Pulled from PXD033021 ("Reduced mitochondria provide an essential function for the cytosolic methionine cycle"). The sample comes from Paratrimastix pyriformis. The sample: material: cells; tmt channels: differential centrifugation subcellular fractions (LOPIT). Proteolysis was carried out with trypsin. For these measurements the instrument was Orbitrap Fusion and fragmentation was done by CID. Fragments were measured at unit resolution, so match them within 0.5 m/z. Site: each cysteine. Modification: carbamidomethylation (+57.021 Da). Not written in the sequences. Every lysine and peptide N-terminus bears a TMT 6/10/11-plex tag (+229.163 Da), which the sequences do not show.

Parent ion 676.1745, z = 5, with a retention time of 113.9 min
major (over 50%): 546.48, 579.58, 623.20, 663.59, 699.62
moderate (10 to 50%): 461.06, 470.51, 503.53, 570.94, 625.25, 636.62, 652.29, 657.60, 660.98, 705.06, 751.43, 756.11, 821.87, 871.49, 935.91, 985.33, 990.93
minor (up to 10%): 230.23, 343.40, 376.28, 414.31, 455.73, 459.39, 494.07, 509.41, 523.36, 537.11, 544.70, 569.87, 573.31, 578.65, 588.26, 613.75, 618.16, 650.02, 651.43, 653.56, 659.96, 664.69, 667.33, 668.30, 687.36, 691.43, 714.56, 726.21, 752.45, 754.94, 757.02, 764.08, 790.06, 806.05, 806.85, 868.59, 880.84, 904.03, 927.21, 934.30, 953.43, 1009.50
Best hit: AEKPAANMHVEVMIPVLAHEVEM[Oxidation]K - 99%
Theoretical neutral mass: 3375.8325 Da | Share of listed intensity explained: 48% | Backbone bonds with an ion: 10 of 23 | Species: Paratrimastix pyriformis | Observed mass: 3375.836 Da | Order taken from the database: A1-N7, E11-V12, P15-E20, M23-K24
Annotation: 523.36: y2 | 652.29: y3 | 751.43: y4 | 699.62: y10^2+ | 756.11: y11^2+ | 821.87: y12^2+ | 935.91: y14^2+ | 985.33: y15^2+ | 570.94: b7^2+ | 636.62: b8^2+ | 705.06: b9^2+ | 868.59: b12^2+ | 579.58: b12^3+ | 934.30: b13^2+ | 623.20: b13^3+ | 990.93: b14^2+ | 660.98: b14^3+ | 752.45: y4 M+1